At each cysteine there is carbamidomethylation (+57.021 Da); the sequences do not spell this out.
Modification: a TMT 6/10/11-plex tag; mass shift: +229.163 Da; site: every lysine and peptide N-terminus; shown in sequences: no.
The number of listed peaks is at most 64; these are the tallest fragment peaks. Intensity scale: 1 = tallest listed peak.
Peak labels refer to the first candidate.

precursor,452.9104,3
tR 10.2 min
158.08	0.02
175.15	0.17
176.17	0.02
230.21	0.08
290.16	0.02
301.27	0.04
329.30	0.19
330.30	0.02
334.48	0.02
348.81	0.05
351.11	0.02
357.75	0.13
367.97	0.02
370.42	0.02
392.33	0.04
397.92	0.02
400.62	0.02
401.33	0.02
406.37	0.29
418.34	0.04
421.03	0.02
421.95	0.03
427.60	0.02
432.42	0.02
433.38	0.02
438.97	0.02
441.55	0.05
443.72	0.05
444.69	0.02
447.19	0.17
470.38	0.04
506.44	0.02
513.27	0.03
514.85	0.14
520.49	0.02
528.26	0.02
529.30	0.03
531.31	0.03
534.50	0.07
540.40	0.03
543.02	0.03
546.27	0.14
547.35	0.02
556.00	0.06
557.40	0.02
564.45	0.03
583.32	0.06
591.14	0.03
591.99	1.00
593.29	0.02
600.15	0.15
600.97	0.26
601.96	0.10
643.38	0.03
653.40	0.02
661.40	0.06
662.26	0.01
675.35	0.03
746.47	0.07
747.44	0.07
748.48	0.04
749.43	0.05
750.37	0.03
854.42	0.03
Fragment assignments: 175.15 is y(1) +R, 418.34 is y(3) +QD, 546.27 is y(4) +Q, 661.40 is y(5) +D, 514.85 is y(8)^2 +PNR, 329.30 is b(1) +V, 540.40 is b(3) +PN, 348.81 is b(4)^2 +R, 406.37 is b(5)^2 +D, 470.38 is b(6)^2 +Q, 534.50 is b(7)^2 +Q, 591.99 is b(8)^2 +D, 301.27 is a(1), 447.19 is parent-H2O^3, 547.35 is y(4) M+1, 662.26 is y(5) M+1
Possible identities:
#1 VPNRDQQDR 99%
Modifications: only the fixed ones | Molecular formula: C52[13C]4H94N19[15N]O19 | Theoretical neutral mass: 1355.7109 Da | Matched intensity: 55% | Backbone bonds with an ion: 7 of 8 | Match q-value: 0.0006 | Protein: Thrombospondin-4 (Thbs4, Q9Z1T2) | Species: Mus musculus | Neutral mass: 1355.709 Da | Order taken from the database: P2-N3

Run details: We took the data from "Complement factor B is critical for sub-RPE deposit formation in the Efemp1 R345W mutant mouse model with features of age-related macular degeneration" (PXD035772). The sample analysed here came from Mus musculus. Digested with trypsin. The fragmentation method was CID, and the measurements were made on Orbitrap Fusion Lumos. MS2 resolution: low (0.5 m/z tolerance).